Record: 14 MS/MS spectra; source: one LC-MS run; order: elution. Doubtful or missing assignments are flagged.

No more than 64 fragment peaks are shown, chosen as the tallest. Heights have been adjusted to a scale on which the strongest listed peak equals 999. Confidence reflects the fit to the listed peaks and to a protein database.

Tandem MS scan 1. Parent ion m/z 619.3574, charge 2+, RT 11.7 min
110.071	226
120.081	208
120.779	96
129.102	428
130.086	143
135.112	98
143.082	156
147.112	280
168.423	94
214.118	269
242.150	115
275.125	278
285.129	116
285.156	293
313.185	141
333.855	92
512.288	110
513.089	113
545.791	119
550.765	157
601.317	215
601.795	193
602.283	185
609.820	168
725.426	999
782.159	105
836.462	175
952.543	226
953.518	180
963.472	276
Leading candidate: AAAAVQPPK[GG]AAK via the M+1 peak
Estimated confidence: good
Monoisotopic mass: 1235.6986 Da
Cleavages seen: 5 of 11
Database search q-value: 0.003
Protein's organism: Arabidopsis thaliana
Fragment ions: 129.102 y1-H2O+; 130.086 y1-NH3+; 143.082 b2+; 147.112 y1+; 214.118 b3+; 242.150 internal-AAV; 285.156 b4+; 313.185 internal-AAAV; 512.288 b6+; 725.426 y6+; 836.462 y7-NH3+; 952.543 y8+

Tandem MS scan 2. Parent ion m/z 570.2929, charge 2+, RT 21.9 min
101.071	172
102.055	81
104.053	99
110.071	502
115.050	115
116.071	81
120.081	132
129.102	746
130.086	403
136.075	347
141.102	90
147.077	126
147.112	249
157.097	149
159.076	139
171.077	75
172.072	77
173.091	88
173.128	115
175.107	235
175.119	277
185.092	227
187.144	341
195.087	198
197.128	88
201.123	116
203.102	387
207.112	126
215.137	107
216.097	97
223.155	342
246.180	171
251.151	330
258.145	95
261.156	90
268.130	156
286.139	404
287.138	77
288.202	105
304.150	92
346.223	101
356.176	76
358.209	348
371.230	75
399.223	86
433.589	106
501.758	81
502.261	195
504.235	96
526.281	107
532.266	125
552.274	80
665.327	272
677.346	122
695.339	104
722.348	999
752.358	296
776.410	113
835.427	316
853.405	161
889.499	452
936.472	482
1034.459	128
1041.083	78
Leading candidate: TTTM[Oxidation]K[GG]IEGK via the M+1 peak
Estimated confidence: speculative
Fragment ions: 102.055 imm E; 104.053 imm M; 129.102 y1-H2O+; 130.086 y1-NH3+; 147.112 y1+; 175.107 a2+; 185.092 b2-H2O+; 203.102 b2+; 286.139 b3-H2O+; 304.150 b3+; 835.427 y6+; 936.472 y7+

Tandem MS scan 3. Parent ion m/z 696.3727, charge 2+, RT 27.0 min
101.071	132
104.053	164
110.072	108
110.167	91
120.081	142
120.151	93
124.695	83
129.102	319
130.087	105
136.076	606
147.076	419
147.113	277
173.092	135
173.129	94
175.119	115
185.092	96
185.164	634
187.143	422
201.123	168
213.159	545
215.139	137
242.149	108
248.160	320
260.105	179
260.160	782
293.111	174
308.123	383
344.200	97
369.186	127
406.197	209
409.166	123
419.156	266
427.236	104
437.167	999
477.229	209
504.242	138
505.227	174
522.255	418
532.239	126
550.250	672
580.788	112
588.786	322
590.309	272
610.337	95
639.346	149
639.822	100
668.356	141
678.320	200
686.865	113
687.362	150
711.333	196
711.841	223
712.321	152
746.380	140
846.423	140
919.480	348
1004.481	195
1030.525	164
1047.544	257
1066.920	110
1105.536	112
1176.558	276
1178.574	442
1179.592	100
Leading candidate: LVMQSK[GG]INDTK via the M+1 peak
Estimated confidence: firm
Monoisotopic mass: 1389.7286 Da
Cleavages seen: 7 of 10
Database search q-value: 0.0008
Fragment ions: 101.071 imm Q; 104.053 imm M; 129.102 y1-H2O+; 130.087 y1-NH3+; 147.113 y1+; 185.164 a2+; 213.159 b2+; 248.160 y2+; 344.200 b3+; 477.229 y4+; 580.788 y9-H2O++; 590.309 y5+; 686.865 p-H2O++; 687.362 p-NH3++; 919.480 y7+; 1030.525 y8-NH3+; 1047.544 y8+; 1178.574 y9+

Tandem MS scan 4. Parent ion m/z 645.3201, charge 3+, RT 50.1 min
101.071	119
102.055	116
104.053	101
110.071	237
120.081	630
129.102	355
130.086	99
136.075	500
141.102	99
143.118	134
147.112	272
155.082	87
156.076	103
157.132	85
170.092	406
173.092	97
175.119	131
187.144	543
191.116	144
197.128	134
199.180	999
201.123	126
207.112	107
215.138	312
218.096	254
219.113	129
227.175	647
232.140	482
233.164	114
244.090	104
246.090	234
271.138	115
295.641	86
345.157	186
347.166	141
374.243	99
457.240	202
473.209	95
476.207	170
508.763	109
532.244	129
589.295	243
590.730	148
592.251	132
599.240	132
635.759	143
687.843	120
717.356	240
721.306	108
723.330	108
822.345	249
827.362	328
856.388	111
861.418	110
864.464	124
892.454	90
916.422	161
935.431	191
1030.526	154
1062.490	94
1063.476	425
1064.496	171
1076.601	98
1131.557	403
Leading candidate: NMVDVK[GG]PVITEESNDK via the M+2 peak
Estimated confidence: firm
Monoisotopic mass: 1930.9306 Da
Cleavages seen: 8 of 15
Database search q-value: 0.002
Fragment ions: 102.055 imm E; 104.053 imm M; 129.102 y1-H2O+; 130.086 y1-NH3+; 147.112 y1+; 218.096 a2+; 246.090 b2+; 345.157 b3+; 592.251 y5+; 721.306 y6+; 822.345 y7+; 935.431 y8+; 1131.557 y10+

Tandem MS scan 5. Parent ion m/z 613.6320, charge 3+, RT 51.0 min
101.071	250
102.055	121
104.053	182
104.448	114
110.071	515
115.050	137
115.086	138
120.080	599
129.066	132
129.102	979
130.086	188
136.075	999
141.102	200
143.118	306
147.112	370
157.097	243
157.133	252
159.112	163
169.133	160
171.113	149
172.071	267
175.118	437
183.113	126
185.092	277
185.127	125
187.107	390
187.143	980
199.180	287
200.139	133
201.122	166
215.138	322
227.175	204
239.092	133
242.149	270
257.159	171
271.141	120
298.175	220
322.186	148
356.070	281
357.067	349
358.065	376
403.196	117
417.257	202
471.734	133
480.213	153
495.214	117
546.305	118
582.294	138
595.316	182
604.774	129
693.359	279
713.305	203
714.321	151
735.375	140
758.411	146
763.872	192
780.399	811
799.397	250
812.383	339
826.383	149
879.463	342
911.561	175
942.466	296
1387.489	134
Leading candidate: SPLIDGDNM[Oxidation]VSFEK[GG]R via the M+1 peak
Estimated confidence: firm
Monoisotopic mass: 1836.8676 Da
Cleavages seen: 10 of 14
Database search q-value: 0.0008
Fragment ions: 102.055 imm E; 104.053 imm M; 120.080 imm F; 157.097 a2+; 175.118 y1+; 185.092 b2+; 298.175 b3+; 417.257 y2+; 546.305 y3+; 693.359 y4+; 714.321 y11++; 780.399 y5+; 812.383 b8+; 879.463 y6+

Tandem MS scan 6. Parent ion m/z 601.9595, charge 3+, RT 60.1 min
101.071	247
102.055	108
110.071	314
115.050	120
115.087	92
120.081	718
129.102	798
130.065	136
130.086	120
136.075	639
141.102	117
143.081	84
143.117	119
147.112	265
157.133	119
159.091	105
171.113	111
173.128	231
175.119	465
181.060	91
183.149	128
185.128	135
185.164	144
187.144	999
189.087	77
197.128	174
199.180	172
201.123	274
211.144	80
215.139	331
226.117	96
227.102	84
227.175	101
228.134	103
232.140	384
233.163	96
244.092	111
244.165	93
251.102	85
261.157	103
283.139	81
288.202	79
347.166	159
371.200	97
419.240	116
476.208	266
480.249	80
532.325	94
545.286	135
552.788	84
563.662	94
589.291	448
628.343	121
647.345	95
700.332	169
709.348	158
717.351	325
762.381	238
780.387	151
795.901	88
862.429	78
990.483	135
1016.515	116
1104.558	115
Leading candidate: QDPETK[GG]EVDDLMIR via the M+1 peak
Estimated confidence: good
Monoisotopic mass: 1801.8516 Da
Cleavages seen: 8 of 13
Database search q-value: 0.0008
Fragment ions: 101.071 a1+; 102.055 imm E; 175.119 y1+; 244.092 b2+; 288.202 y2+; 419.240 y3+; 532.325 y4+; 647.345 y5+; 762.381 y6+; 780.387 y12++; 990.483 y8+

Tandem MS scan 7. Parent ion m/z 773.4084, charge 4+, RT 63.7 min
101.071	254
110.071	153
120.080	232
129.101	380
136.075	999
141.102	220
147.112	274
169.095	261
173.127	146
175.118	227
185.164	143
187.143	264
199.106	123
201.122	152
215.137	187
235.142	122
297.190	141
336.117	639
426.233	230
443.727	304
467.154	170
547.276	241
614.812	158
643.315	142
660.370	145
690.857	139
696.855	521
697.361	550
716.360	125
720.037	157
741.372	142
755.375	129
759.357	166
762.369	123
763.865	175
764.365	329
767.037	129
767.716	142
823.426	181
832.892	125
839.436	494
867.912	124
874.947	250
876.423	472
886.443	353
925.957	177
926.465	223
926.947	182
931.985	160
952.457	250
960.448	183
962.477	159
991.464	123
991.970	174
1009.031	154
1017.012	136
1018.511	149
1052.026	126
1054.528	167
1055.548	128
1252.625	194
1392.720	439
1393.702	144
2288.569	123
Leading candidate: TSK[GG]VDVESPAVLAPAKEPTPAPVEVADEK via the M+2 peak
Estimated confidence: good
Monoisotopic mass: 3087.5976 Da
Cleavages seen: 8 of 28
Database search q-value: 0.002
Protein's organism: Arabidopsis thaliana
Fragment ions: 129.101 y1-H2O+; 147.112 y1+; 297.190 internal-PAK; 426.233 internal-PAKE; 443.727 y8++; 697.361 b13-H2O++; 755.375 y14++; 839.436 y16++; 874.947 y17++; 886.443 y8+; 960.448 b8+; 1009.031 b19-H2O++; 1054.528 y10+; 1252.625 y12+; 1393.702 b13-H2O+

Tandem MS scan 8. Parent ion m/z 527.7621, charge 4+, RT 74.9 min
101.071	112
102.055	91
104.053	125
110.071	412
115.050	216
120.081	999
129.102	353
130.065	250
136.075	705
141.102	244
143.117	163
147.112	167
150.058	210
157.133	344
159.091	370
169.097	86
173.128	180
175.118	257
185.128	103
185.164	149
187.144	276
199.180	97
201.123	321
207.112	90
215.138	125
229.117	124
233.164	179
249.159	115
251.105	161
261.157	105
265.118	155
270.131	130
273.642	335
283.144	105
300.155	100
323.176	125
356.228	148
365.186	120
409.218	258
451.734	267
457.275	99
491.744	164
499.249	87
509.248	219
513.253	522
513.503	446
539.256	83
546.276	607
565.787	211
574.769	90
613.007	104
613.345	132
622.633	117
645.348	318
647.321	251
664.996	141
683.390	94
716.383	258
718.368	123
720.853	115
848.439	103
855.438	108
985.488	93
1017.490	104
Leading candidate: K[GG]SEHAFYLDWAVHSFR via the M+1 peak
Estimated confidence: firm
Monoisotopic mass: 2106.0072 Da
Cleavages seen: 10 of 15
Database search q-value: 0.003
Fragment ions: 102.055 imm E; 110.071 imm H; 120.081 imm F; 136.075 imm Y; 159.091 imm W; 175.118 y1+; 201.123 internal-LD-CO; 229.117 internal-LD; 273.642 y4++; 323.176 y5++; 409.218 y3+; 451.734 y7++; 509.248 y8++; 546.276 y4+; 565.787 y9++; 645.348 y5+; 647.321 y10++; 716.383 y6+; 720.853 y11++; 1017.490 y8+

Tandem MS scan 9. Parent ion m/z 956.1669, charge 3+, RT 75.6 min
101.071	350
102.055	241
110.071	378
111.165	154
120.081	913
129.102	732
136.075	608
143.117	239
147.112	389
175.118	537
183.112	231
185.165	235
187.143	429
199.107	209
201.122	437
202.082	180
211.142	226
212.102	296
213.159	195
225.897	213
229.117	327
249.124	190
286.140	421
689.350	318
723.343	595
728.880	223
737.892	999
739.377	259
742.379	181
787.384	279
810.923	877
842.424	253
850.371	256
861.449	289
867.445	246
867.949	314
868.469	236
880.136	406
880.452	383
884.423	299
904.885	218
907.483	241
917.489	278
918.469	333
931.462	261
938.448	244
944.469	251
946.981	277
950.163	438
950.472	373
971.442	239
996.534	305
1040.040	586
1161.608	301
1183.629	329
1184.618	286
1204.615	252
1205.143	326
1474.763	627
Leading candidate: DIGATSK[GG]SSAVFIPHGPGAVSDVAAQIR via the M+1 peak
Estimated confidence: good
Monoisotopic mass: 2864.4781 Da
Cleavages seen: 11 of 27
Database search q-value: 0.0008
Protein's organism: Arabidopsis thaliana
Fragment ions: 101.071 imm Q; 110.071 imm H; 120.081 imm F; 175.118 y1+; 201.122 a2+; 212.102 internal-GPG; 229.117 b2+; 286.140 b3+; 689.350 y14++; 728.880 y15-H2O++; 737.892 y15++; 787.384 b7+; 842.424 y8-NH3+; 867.949 y17++; 917.489 y18++; 950.163 p-NH3+++; 996.534 y20++; 1040.040 y21++; 1183.629 y12+; 1204.615 y23++; 1474.763 y15+

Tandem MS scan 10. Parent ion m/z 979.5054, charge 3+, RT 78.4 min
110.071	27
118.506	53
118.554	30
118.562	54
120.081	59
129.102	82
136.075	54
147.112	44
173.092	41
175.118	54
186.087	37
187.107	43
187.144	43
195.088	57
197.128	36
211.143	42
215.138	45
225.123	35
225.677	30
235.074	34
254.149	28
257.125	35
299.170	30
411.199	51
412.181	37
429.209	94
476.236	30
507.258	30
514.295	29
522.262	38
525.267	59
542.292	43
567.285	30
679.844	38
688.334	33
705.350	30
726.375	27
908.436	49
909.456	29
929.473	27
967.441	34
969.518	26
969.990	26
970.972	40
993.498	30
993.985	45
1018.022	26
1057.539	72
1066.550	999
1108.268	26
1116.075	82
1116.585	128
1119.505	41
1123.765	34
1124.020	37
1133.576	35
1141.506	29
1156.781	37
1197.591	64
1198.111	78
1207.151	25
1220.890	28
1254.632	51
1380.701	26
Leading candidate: no reliable match

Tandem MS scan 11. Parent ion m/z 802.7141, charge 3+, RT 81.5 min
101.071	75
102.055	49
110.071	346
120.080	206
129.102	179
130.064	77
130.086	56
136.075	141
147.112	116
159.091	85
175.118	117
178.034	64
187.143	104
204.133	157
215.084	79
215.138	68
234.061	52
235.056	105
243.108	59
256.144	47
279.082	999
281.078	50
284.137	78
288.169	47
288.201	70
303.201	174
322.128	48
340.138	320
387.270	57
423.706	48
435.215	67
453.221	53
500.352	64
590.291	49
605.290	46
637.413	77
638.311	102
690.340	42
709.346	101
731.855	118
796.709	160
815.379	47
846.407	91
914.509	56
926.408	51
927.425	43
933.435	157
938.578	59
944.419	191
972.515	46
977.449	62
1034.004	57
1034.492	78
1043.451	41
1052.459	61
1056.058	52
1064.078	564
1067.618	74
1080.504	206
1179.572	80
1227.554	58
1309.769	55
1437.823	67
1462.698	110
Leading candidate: HW[Oxidation]ITFNEPWVFSHAGYDVGK
Estimated confidence: tentative
Other possibilities: H[Oxidation]WITFNEPWVFSHAGYDVGK - speculative
Too few site-determining ions to place the modification firmly.
Fragment ions, assuming the first: 102.055 imm E; 110.071 imm H; 120.080 imm F; 129.102 y1-H2O+; 130.086 y1-NH3+; 136.075 imm Y; 147.112 y1+; 159.091 imm W; 187.143 internal-IT-CO; 204.133 y2+; 215.138 internal-IT; 256.144 internal-PW-CO; 284.137 internal-PW; 303.201 y3+; 322.128 b2-H2O+; 340.138 b2+; 423.706 y8++; 435.215 b3-H2O+; 453.221 b3+; 590.291 y11++; 638.311 y6+; 709.346 y7+; 731.855 y13++; 796.709 p-H2O+++; 815.379 b6+; 846.407 y8+; 926.408 b7-H2O+; 933.435 y9+; 944.419 b7+; 977.449 y17++; 1034.004 y18++; 1043.451 b17-H2O++; 1052.459 b17++; 1080.504 y10+; 1179.572 y11+; 1227.554 b9+; 1462.698 y13+

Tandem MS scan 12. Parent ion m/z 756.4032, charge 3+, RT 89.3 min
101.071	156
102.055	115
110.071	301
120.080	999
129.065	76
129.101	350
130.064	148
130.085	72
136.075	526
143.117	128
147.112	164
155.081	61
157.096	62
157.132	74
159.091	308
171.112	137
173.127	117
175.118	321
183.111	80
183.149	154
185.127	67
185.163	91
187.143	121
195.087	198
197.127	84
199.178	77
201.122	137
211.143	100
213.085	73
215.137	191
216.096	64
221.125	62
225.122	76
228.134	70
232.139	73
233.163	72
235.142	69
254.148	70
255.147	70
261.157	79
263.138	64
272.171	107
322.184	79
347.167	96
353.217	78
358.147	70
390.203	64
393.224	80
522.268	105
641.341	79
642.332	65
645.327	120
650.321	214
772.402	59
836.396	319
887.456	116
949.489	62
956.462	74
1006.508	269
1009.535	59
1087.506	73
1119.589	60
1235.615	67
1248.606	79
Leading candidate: FDQLK[GG]VATELGLWQEAFR via the M+2 peak
Estimated confidence: good
Monoisotopic mass: 2264.1590 Da
Cleavages seen: 10 of 17
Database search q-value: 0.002
Fragment ions: 101.071 imm Q; 102.055 imm E; 120.080 imm F; 159.091 imm W; 175.118 y1+; 322.184 y2+; 393.224 y3+; 522.268 y4+; 650.321 y5+; 836.396 y6+; 949.489 y7+; 1006.508 y8+; 1119.589 y9+; 1248.606 y10+

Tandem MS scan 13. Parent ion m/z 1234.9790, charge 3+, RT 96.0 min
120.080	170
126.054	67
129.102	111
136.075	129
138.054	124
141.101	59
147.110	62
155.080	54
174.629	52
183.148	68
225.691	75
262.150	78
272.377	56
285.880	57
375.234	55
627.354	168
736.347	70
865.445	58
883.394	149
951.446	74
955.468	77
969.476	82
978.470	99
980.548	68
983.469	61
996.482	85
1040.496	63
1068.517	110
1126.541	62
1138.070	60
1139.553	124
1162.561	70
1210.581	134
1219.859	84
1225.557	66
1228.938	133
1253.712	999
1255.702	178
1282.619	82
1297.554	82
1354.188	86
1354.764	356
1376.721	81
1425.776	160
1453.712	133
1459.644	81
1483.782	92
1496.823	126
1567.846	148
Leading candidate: VMDFGSVFLPSPTK[GG]GDTAVAAAATPGANIAELIISR via the M+1 peak
Estimated confidence: tentative
Fragment ions: 120.080 imm F; 155.080 internal-PG; 262.150 y2+; 375.234 y3+; 627.354 y12++; 883.394 b8+; 978.470 b9-H2O+; 996.482 b9+; 1162.561 b11-H2O+; 1228.938 p-NH3+++; 1253.712 y12+; 1354.764 y13+; 1425.776 y14+; 1483.782 y29++; 1496.823 y15+; 1567.846 y31-H2O++

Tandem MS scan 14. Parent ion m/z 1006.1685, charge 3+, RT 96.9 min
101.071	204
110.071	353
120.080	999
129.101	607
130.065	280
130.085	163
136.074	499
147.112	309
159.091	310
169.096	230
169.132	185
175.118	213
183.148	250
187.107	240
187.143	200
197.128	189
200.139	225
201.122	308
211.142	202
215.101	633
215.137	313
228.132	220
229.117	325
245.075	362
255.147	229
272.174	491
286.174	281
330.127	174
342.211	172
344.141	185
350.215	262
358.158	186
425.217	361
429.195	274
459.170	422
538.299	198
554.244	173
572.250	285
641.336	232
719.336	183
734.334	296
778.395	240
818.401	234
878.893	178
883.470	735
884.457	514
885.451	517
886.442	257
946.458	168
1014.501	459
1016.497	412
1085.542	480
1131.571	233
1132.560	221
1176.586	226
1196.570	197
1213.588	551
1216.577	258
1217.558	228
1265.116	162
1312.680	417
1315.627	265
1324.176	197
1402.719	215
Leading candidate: VDVDELNTVAEEFK[GG]VQAMPTFIFMK via the M+1 peak
Estimated confidence: good
Monoisotopic mass: 3014.4769 Da
Cleavages seen: 10 of 24
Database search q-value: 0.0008
Protein's organism: Arabidopsis thaliana
Fragment ions: 101.071 imm Q; 120.080 imm F; 129.101 y1-H2O+; 130.085 y1-NH3+; 147.112 y1+; 187.107 a2+; 215.101 b2+; 286.174 a3+; 330.127 internal-DVD; 344.141 internal-VDE; 358.158 internal-DEL; 425.217 y3+; 429.195 b4+; 459.170 internal-DVDE; 538.299 y4+; 883.470 y7+; 1014.501 y8+; 1085.542 y9+; 1196.570 y10-NH3+; 1213.588 y10+; 1312.680 y11+

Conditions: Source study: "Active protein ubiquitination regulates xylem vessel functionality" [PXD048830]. Sampled organism(s): Arabidopsis thaliana. The sample: material: seedling; treatment: dexamethasone (DEX); dose: 10 uM; time: 6 h; medium: Murashige and Skoog medium; extract: ubiquitin remnant (K-ε-GG) peptide immunoprecipitation. Proteins were cut into peptides with trypsin. MS instrument: Q Exactive Plus | fragmentation: HCD.